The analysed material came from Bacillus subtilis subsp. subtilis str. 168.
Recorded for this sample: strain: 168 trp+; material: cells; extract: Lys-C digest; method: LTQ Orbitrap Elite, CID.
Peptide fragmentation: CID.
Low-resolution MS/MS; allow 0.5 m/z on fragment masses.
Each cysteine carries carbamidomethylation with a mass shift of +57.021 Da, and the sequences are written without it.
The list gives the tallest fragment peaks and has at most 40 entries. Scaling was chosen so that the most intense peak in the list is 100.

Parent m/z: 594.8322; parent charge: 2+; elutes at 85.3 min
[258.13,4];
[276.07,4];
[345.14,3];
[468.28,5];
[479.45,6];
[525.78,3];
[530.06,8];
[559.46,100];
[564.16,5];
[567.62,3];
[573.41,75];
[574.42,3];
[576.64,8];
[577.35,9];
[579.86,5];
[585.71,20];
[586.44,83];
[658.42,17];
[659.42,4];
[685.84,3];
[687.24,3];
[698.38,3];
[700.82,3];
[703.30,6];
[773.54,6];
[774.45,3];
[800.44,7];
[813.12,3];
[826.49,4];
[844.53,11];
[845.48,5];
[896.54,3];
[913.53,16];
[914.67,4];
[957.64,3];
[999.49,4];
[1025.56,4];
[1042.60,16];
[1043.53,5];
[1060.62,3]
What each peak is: 276.07 -> y_2 +EK, 658.42 -> y_5 +RIL, 773.54 -> y_6 +D, 844.53 -> y_7 +A, 957.64 -> y_8 +L, 479.45 -> y_8(2+), 345.14 -> b_3 +[+43.0058]-STL, 687.24 -> b_6 +ADR, 800.44 -> b_7 +I, 913.53 -> b_8 +L, 1042.60 -> b_9 +E, 258.13 -> y_2-H2O, 826.49 -> y_7-H2O, 896.54 -> b_8-NH3, 1025.56 -> b_9-NH3, 585.71 -> prec-H2O(2+), 774.45 -> y_6 13C, 845.48 -> y_7 13C, 914.67 -> b_8 13C, 1043.53 -> b_9 13C
Assignment: [+43.0058]-STLADRILEK
Estimated confidence: 90%
PTMs: carbamylation on the N-terminus
Molecular formula: C50H89N15O18
Calculated monoisotopic mass: 1187.6510 Da
Backbone bonds with an ion: 8 of 9
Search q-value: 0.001
Protein match: Elongation factor 4 (lepA, P37949)
Position in protein: 28-37
Protein's organism: Bacillus subtilis
Neutral mass: 1187.650 Da